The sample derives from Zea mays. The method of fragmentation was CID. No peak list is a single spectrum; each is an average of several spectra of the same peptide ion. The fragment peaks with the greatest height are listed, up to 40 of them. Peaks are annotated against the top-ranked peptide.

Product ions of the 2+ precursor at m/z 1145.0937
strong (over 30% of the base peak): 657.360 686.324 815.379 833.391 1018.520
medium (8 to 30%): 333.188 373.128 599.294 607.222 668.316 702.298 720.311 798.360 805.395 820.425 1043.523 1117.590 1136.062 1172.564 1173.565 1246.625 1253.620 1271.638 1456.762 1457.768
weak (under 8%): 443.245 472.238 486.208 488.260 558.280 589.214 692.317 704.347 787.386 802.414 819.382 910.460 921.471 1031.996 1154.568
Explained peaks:
m/z 333.188: y2 +WK
m/z 657.360: y5 +PNL
m/z 820.425: y6 +Y
m/z 921.471: y7 +T
m/z 1018.520: y8 +P
m/z 1117.590: y9 +V
m/z 1246.625: y10 +E
m/z 1456.762: y12 +PL
m/z 802.414: y13++ +F
m/z 1031.996: y17++
m/z 599.294: b5
m/z 686.324: b6 +S
m/z 833.391: b7 +F
m/z 1043.523: b9 +PL
m/z 1172.564: b10 +E
m/z 1271.638: b11 +V
m/z 668.316: b6-H2O
m/z 815.379: b7-H2O
m/z 1154.568: b10-H2O
m/z 1253.620: b11-H2O
m/z 805.395: a7
m/z 1136.062: parent-H2O++
m/z 373.128: DEQ internal
m/z 486.208: IDEQ internal
m/z 1173.565: b10 13C
m/z 1457.768: y12 13C
Best candidate: IIDEQSFPLEVPTYPNLWK
P(correct): 0.99
Next best: nothing close
Formula: C109H161N23O31 | Calculated mass: 2288.1729 Da | Matched intensity: 84% | Backbone bonds with an ion: 11 of 18 | Residues the ladder does not order: D3-Q5, P8-L9, P15-L17, W18-K19